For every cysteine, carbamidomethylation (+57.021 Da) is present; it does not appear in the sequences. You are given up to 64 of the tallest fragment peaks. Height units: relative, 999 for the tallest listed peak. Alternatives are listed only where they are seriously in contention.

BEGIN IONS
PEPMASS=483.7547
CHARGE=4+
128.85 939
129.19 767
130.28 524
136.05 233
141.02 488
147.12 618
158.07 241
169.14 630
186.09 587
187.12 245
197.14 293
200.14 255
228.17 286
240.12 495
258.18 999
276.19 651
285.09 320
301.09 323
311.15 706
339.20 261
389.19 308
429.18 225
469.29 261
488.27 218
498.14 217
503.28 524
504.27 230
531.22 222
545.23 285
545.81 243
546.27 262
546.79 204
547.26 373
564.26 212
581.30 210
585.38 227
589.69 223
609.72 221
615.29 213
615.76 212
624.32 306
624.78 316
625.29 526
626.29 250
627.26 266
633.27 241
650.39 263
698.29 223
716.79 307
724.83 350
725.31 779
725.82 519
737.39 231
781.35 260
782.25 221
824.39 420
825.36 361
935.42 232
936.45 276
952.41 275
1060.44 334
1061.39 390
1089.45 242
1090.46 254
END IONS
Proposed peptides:
1) ANAVKPVYHQSSFNIEK: confident
Modified residues: none | Bond coverage: 13 of 16 | Protein: Pirin-like (Tery_0103, Q11A70) | Protein's organism: Trichodesmium erythraeum | Observed mass: 1930.990 Da
Peak labels: 129.19 (y(1)-H2O or b(3)²⁺); 136.05 (Y immonium); 147.12 (y(1)); 158.07 (a(2)); 186.09 (b(2)); 240.12 (b(3)-NH3); 276.19 (y(2)); 339.20 (b(4)-NH3); 389.19 (y(3)); 503.28 (y(4)); 504.27 (y(4) iso1); 545.23 (y(9)²⁺); 564.26 (b(6)-NH3); 581.30 (b(6)); 627.26 (y(10)²⁺); 633.27 (y(5)-NH3 or b(12)-NH3²⁺); 650.39 (y(5)); 725.31 (y(12)²⁺); 737.39 (y(6)); 824.39 (y(7)); 935.42 (y(8)-NH3); 952.41 (y(8)); 1089.45 (y(9))

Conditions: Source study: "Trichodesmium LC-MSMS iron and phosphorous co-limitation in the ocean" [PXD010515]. The biological source of the sample is Trichodesmium erythraeum IMS101. Conditions of this sample: strain: IMS101. enzyme=trypsin. Mass spectrometer used: Orbitrap Fusion. Fragment m/z values are accurate only to about 0.5.